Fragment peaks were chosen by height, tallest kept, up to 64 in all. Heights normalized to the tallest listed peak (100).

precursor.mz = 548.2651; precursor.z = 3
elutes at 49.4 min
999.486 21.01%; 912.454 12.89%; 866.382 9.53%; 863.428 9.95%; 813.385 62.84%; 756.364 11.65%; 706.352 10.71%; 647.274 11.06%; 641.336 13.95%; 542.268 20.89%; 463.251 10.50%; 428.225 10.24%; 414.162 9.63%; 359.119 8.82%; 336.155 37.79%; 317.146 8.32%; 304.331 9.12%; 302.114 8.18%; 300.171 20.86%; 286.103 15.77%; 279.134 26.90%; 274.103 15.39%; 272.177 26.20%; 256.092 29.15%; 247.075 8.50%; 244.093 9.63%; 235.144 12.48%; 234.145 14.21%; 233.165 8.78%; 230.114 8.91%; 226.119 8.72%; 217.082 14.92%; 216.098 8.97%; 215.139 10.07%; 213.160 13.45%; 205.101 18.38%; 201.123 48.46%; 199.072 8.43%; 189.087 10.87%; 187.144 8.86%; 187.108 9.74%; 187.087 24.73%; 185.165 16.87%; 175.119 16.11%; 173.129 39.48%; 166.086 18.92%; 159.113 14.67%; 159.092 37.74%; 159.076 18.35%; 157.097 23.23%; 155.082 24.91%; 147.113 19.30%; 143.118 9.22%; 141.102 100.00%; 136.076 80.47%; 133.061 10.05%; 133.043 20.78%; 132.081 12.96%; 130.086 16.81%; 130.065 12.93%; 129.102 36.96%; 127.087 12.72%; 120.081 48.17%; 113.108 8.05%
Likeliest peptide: LWDTGASVGDVNGHSK
Chance of being right: 99%
Mods: none
Formula: C70H107N21O25
Backbone bonds with an ion: 10 of 15
Annotated peaks: {"y(1)-H2O": 129.102, "y(1)-NH3": 130.086, "y(1)": 147.113, "immonium W": 159.092, "int GAS": 216.098, "int TGA": 230.114, "y(2)": 234.145, "int DTG-H2O": 256.092, "a(2)": 272.177, "int DTG": 274.103, "b(2)": 300.171, "int TGAS": 317.146, "y(4)": 428.225, "y(5)": 542.268, "y(6)": 641.336, "y(7)": 756.364, "y(8)": 813.385, "y(9)": 912.454, "y(10)": 999.486}

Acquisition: The enzyme used for digestion was trypsin. Data acquired on Q Exactive.